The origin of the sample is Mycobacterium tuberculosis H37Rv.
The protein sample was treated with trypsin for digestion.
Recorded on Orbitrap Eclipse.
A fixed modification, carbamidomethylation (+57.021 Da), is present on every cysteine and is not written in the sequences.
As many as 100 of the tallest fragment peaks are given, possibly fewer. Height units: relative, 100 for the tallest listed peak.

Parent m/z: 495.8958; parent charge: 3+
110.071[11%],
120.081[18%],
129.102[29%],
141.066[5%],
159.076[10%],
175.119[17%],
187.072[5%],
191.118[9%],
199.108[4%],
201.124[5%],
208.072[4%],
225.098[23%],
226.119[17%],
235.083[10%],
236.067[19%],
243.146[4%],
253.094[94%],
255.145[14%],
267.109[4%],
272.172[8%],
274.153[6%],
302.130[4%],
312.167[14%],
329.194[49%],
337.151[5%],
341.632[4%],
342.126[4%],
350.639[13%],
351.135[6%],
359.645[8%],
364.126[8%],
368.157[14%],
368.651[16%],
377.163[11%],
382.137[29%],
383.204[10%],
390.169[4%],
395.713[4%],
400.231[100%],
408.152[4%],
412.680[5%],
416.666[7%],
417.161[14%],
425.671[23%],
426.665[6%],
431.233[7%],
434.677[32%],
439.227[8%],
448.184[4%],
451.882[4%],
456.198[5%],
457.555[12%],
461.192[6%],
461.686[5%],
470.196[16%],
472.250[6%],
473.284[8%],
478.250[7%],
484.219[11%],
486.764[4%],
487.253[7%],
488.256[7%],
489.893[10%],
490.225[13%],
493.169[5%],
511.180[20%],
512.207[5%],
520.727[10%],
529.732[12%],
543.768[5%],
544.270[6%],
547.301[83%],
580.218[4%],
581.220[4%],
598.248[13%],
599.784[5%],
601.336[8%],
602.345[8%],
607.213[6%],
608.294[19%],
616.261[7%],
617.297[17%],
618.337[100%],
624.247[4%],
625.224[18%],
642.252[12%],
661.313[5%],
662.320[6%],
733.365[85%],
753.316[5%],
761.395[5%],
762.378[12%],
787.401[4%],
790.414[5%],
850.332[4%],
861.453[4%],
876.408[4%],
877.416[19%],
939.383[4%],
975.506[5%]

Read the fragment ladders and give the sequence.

Charge 3+ and m/z 495.8958 put the neutral mass of the precursor at 1484.666 Da.

y ions, from the C-terminus, starting at water plus a proton (19.018):
y1 175.119: +156.101 = R
y2 272.172: +97.053 = P
y3 329.194: +57.022 = G
y4 400.231: +71.037 = A
y5 547.301: +147.070 = F
y6 618.337: +71.036 = A
y7 733.365: +115.028 = D
y8 861.453: +128.088 = K
y9 975.506: +114.053 = N
Remaining mass between the last y ion and MH+: 510.17 = a gap, not read here

b ladder, read from the N-terminal end, beginning with a proton (1.007):
b2 253.094: +252.087 = a gap that could be D + H
b3 382.137: +129.043 = E
b4 511.180: +129.043 = E
b5 625.224: +114.044 = N
b6 753.316: +128.092 = K
b? 939.383: +186.067 = a gap that could be W, or A + D, or E + G

These steps get as far as [252.087 Da]EENKDAFAGPR, leaving the gaps open.

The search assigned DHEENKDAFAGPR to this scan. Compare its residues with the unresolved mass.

252.087: DH, 252.086 by calculation
Its calculated mass is 1484.664 Da, and the precursor gives 1484.666.

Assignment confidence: confident
Peaks accounted for: y(1) 175.119 | y(2) 272.172 | y(3) 329.194 | y(4) 400.231 | y(5) 547.301 | y(5)^2+ 274.153 | y(6) 618.337 | y(7) 733.365 | y(8) 861.453 | y(8)^2+ 431.233 | y(9) 975.506 | y(9)^2+ 488.256 | y(11)^2+ 617.297 | y(12)^3+ 457.555 | b(2) 253.094 | b(3) 382.137 | b(4) 511.180 | b(5) 625.224 | b(6) 753.316 | b(6)^2+ 377.163 | b(7)^2+ 434.677 | b(8) 939.383 | b(8)^2+ 470.196 | y(2)-17 255.145 | y(3)-17 312.167 | y(4)-17 383.204 | y(10)-18^2+ 543.768 | y(11)-18^2+ 608.294 | b(2)-18 235.083 | b(3)-18 364.126 | b(4)-18 493.169 | b(5)-18 607.213 | b(6)-18^2+ 368.157 | b(6)-17^2+ 368.651 | b(7)-18 850.332 | b(7)-18^2+ 425.671 | b(8)-18^2+ 461.192 | b(8)-17^2+ 461.686 | a(2) 225.098 | prec-18^3+ 489.893 | prec-17^3+ 490.225 | int DA-28 159.076 | int DA 187.072 | int AGP 226.119 | int NK 243.146 | int HE 267.109 | H immonium 110.071 | F immonium 120.081 | y(10)-18^2+ 13C 544.270